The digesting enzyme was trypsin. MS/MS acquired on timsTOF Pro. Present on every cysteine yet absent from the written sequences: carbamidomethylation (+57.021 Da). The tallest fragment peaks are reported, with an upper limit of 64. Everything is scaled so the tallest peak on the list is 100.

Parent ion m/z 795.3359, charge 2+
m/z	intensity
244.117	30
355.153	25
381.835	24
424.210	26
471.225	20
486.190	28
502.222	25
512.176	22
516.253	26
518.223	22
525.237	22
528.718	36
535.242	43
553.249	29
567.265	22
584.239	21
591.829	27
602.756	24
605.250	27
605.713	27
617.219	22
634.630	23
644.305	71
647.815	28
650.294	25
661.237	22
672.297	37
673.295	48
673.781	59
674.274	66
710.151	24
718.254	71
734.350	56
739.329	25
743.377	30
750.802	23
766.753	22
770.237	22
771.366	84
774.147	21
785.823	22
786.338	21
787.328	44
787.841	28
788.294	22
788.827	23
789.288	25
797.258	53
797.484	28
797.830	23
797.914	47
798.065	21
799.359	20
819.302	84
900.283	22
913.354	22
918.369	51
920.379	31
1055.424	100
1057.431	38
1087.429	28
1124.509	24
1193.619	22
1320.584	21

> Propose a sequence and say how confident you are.
SGVYQHVTGEMMGGH, probability 99%

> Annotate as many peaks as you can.
b5-NH3 518.223, b5 535.242, a6 644.305, y6 661.237, b6 672.297, y12++ 673.781, y7 718.254, a7 743.377, b7 771.366, p-H2O++ 786.338, y8 819.302, y9 918.369, y10 1055.424

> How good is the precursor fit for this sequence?
Theoretical m/z = 795.3454, thus error = -11.9 ppm.